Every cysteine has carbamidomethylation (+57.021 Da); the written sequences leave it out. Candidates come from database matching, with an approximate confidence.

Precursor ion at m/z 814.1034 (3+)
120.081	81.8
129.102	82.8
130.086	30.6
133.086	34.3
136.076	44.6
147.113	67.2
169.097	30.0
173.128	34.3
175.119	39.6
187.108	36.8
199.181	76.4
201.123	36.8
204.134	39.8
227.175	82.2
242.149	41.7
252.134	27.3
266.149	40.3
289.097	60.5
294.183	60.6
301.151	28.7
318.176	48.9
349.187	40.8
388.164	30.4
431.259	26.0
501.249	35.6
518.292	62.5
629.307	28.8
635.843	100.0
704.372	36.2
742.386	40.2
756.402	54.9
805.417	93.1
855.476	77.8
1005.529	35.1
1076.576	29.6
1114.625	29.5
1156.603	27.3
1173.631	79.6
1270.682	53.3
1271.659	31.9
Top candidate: LLLQCQVISDPPATVTWSLNGK, 99%
Mods: only the fixed ones
Molecular formula: C109H178N28O33S
Monoisotopic mass: 2439.2832 Da
Mass error: +2.1 ppm
Explained intensity: 76%
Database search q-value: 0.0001
Source protein: Myosin light chain kinase, smooth muscle (Mylk, Q6PDN3)
Location: 1137-1158
Order not fixed by the main ion series: L3-Q6, I8-D10, T14-V15
Fragment annotation:
| m/z | ion |
|---|---|
| 129.102 | y1-H2O |
| 130.086 | y1-NH3 |
| 147.113 | y1 |
| 169.097 | PA internal |
| 173.128 | IS-CO internal |
| 187.108 | y2-NH3 |
| 199.181 | a2 |
| 201.123 | IS internal |
| 204.134 | y2 |
| 227.175 | b2 |
| 242.149 | LQ internal |
| 266.149 | PPA internal |
| 289.097 | QC internal |
| 301.151 | y3-NH3 |
| 318.176 | y3 |
| 388.164 | CQV internal |
| 431.259 | y4 |
| 501.249 | CQVI internal |
| 518.292 | y5 |
| 635.843 | y12 2+ |
| 704.372 | y6 |
| 756.402 | b6 |
| 805.417 | y7 |
| 855.476 | b7 |
| 1005.529 | y9 |
| 1076.576 | y10 |
| 1156.603 | y11-NH3 |
| 1173.631 | y11 |
| 1270.682 | y12 |

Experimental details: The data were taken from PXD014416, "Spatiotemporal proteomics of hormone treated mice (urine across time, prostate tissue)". The specimen is from Mus musculus. Sample conditions: material: prostate; treatment: untreated; time: 8 weeks. The digest was prepared with trypsin. MS instrument: Q Exactive | fragmentation: HCD.